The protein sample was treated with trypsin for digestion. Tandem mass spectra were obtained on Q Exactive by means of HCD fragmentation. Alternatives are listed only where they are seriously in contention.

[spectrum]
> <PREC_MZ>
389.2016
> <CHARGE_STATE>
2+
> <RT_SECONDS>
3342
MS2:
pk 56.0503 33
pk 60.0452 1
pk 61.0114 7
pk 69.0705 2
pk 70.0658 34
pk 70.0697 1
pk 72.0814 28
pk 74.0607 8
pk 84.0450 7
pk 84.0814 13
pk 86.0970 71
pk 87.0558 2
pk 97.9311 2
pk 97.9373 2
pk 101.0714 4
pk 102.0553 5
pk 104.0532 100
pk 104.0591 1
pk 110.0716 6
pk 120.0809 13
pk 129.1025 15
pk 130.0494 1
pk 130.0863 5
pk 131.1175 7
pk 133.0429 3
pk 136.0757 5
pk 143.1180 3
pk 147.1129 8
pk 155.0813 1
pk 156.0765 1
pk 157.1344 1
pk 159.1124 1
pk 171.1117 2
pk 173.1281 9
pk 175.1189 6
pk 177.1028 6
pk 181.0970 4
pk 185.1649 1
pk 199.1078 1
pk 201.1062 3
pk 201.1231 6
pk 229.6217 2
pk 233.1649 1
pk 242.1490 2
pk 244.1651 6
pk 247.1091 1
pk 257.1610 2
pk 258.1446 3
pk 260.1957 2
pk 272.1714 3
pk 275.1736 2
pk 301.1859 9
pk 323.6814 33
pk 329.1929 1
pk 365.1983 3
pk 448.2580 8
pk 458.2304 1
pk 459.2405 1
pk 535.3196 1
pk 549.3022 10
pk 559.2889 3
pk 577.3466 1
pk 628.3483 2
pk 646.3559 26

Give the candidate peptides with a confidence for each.
- MPTFGPK	0.99

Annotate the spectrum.
immonium P 70.0658
immonium T 74.0607
immonium K-NH3 84.0814
immonium M 104.0532
immonium F 120.0809
y1-H2O 129.1025
y1-NH3 130.0863
y1 147.1129
int(GP) 155.0813
int(PT-CO) 171.1117
int(PT-H2O) 181.0970
int(PT) 199.1078
a2 201.1062
y2 244.1651
y3 301.1859
y6²⁺ 323.6814
y4 448.2580
y5 549.3022
y6-H2O 628.3483
y6 646.3559

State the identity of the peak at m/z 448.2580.
m/z 448.2580 is y4: the last 4 residues (FGPK), charge 1+.

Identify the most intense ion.
m/z 104.0532 is assigned as immonium M, that is, the immonium ion of methionine.

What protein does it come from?
Saccharopine dehydrogenase NADP binding domain-containing protein (NEMVEDRAFT_v1g179729, A7RMC7), residues 217 to 223.